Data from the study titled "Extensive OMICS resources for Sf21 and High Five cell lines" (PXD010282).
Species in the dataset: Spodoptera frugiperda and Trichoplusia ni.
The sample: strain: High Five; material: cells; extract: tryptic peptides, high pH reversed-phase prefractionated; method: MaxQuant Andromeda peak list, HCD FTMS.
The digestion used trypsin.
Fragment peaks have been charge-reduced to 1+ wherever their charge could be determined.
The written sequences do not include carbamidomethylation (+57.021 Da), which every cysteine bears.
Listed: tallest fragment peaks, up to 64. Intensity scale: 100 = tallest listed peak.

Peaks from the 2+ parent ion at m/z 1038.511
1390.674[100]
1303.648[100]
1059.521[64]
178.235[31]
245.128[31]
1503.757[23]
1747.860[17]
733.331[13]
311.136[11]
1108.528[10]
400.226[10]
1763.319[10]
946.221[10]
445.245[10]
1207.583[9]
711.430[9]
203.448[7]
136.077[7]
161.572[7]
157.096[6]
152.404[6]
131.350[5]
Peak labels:
245.13 int PF
311.14 b4-H2O
445.25 int SPFI
733.33 y6
1303.65 y12
1390.67 y13
1503.76 y14
1747.86 y16
Possible peptides:
1. SGPSPFISPVTSSVEAQEEK [good]
Monoisotopic mass: 2075.0059 Da
From protein: Gelsolin-related protein of 125 kDa-like (LOC113494955, A0A7E5VLU9)